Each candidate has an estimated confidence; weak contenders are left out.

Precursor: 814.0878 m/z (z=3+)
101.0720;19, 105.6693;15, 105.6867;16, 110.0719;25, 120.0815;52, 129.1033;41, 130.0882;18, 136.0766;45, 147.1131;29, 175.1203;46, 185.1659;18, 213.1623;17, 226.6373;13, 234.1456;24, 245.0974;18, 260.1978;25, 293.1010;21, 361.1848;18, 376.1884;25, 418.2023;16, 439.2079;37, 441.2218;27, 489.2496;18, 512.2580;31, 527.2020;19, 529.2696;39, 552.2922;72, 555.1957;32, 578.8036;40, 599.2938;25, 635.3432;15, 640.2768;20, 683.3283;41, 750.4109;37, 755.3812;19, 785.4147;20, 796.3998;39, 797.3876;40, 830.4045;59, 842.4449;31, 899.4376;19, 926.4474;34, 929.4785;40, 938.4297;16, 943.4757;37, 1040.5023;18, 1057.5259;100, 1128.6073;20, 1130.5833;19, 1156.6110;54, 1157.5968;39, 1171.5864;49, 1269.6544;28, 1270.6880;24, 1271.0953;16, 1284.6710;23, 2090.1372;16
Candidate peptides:
#1 RPWNEFINVINQSGDSHVISK (prob. 0.95)
Mass error: +4.9 ppm
Bonds covered: 11 of 20
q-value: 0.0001
Protein's organism: Saccharomyces cerevisiae
Measured neutral mass: 2439.242 Da
Order taken from the database: R1-E5, N11-Q12, D15-I19
Peak annotations:
- immonium Q, 101.07
- immonium H, 110.07
- immonium F, 120.08
- y1-H2O+, 129.10
- y1-NH3+, 130.09
- y1+, 147.11
- int VI-CO, 185.17
- int VI, 213.16
- y2+, 234.15
- b8++, 529.27
- b9++, 578.80
- b10++, 635.34
- b5+, 683.33
- y7+, 785.41
- b6+, 830.40
- y8+, 842.44
- b7-NH3+, 926.45
- y9+, 929.48
- b7+, 943.48
- b8-NH3+, 1040.50
- b8+, 1057.53
- a9+, 1128.61
- b9+, 1156.61
- y11+, 1171.59
- b10+, 1269.65
- y12+, 1284.67

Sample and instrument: The sample was obtained from Saccharomyces cerevisiae. Conditions of this sample: material: mitochondria; genotype: fmp40 deletion; method: Orbitrap Exploris 480, DDA positive mode. Protease for the digest: trypsin. Acquired with HCD fragmentation.